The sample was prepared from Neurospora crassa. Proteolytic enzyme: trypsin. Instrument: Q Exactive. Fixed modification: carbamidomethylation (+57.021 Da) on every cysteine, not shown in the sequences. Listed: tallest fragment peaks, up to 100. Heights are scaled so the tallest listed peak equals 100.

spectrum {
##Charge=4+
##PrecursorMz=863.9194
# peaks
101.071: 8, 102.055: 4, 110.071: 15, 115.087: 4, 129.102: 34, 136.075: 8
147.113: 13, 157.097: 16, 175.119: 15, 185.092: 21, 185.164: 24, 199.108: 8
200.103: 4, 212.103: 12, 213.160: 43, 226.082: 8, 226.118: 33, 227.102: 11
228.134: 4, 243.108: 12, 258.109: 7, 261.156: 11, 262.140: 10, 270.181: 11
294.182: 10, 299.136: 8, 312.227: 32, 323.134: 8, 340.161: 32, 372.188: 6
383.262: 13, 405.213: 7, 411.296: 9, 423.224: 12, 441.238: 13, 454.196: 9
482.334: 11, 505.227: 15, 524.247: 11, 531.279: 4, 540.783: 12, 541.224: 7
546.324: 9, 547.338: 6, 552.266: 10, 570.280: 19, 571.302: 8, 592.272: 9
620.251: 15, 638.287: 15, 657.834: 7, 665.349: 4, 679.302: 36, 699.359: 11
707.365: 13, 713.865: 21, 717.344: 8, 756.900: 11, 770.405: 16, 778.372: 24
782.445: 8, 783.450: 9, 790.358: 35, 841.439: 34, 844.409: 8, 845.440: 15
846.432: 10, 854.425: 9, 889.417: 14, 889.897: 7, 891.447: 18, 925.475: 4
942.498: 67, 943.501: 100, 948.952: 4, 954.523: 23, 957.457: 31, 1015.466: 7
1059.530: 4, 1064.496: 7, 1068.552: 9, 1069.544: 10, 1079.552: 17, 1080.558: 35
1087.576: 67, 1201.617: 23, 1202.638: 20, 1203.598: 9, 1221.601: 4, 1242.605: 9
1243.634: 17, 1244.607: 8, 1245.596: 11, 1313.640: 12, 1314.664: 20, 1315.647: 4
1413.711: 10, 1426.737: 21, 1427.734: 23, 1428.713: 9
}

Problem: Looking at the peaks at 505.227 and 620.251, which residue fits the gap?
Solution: The residue mass of aspartate (D) is 115.027, which matches the gap of 115.024.

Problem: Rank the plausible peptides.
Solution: KLAEEQAALNQEVDPEAQDKGEGLVGIDDENK [0.99]

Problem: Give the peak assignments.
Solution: 147.113 [y1] | 261.156 [y2] | 505.227 [y4] | 620.251 [y5] | 790.358 [y7] | 889.417 [y8] | 1059.530 [y10] | 1245.596 [y12] | 844.409 [y16^2] | 957.457 [y18^2] | 1064.496 [y20^2] | 571.302 [b5] | 699.359 [b6] | 770.405 [b7] | 841.439 [b8] | 954.523 [b9] | 1068.552 [b10] | 129.102 [y1-H2O] | 372.188 [y3-H2O] | 948.952 [y18-NH3^2] | 101.071 [immonium Q] | 102.055 [immonium E]

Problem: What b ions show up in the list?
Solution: b5, b6, b7, b8, b9 and b10.

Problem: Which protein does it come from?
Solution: asparagine synthase (glutamine-hydrolyzing) (NCU04303, Q1K728), residues 257 to 288.

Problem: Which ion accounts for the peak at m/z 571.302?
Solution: The ion at m/z 571.302 is b5, corresponding to the first 5 residues (KLAEE), charge 1+.